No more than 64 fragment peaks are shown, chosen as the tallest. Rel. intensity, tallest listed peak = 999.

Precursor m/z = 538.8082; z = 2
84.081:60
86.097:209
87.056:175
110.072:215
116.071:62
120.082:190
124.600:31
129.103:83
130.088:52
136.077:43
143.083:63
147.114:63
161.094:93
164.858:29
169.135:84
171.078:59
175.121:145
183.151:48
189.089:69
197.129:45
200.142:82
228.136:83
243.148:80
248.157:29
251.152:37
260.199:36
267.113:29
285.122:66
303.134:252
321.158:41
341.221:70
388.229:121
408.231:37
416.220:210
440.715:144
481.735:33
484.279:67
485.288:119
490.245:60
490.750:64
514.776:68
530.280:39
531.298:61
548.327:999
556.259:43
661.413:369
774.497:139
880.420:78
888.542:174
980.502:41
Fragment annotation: 86.10 immonium L/I, 87.06 immonium N, 136.08 immonium Y, 161.09 a(2), 171.08 b(2)-H2O, 175.12 y(1), 189.09 b(2), 200.14 int NL-CO, 228.14 int NL, 285.12 b(3)-H2O, 303.13 b(3), 321.16 y(2)-NH3, 341.22 int NLI, 416.22 b(4), 531.30 y(4)-NH3, 548.33 y(4), 661.41 y(5), 774.50 y(6), 888.54 y(7)
Top candidate: STNLIPIYR
Confidence in the match: 0.99
Alternatives: -
Molecular formula: C49H81N13O14
Calculated monoisotopic mass: 1075.6026 Da
Mass error: -0.7 ppm
Share of listed intensity explained: 61%
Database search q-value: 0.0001
Neutral mass: 1075.602 Da
Order not fixed by the main ion series: S1-T2, P6-Y8

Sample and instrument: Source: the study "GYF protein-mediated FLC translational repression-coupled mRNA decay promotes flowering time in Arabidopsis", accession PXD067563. Species of origin: Arabidopsis thaliana. Sample conditions: material: seedlings; time: 1 week old; genotype: wild type; treatment: GFP-Trap pull-down; extract: GFP-Trap immunoprecipitate, on-bead digest. Proteins were proteolysed with trypsin. Instrument: Orbitrap Eclipse; fragmentation: HCD.